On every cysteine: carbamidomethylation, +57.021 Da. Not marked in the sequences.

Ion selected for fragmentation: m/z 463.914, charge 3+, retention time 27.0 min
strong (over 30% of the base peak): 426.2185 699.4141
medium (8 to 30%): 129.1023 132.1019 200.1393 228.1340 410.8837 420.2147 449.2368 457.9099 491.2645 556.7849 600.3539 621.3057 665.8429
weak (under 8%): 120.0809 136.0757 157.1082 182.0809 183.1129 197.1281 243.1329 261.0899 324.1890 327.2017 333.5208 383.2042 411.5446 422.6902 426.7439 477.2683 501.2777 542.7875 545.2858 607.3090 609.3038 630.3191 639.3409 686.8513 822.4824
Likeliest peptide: RRATVEREMEL
Est. probability: 30%
Lower-ranked matches: other 70%
Assigned peaks: 132.1019 is y1, 157.1082 is b2^2+, 243.1329 is y2-18, 426.7439 is b7-17^2+, 457.9099 is p-18^3+, 491.2645 is b8-17^2+, 556.7849 is b9-17^2+, 621.3057 is b10-17^2+

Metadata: Species of origin: Homo sapiens. The study asks whether arginines in the RG-rich regions of the human RNA-binding protein PRRC2B are methylated. HA-tagged PRRC2B was immunoprecipitated from transfected HEK 293T cells, digested with chymotrypsin and analysed by LC-MS/MS to map methylated arginines. Recorded for this sample: strain: HEK 293T; extract: chymotrypsin digest. The peptides result from digestion with chymotrypsin. Instrument: Q Exactive; fragmentation: HCD.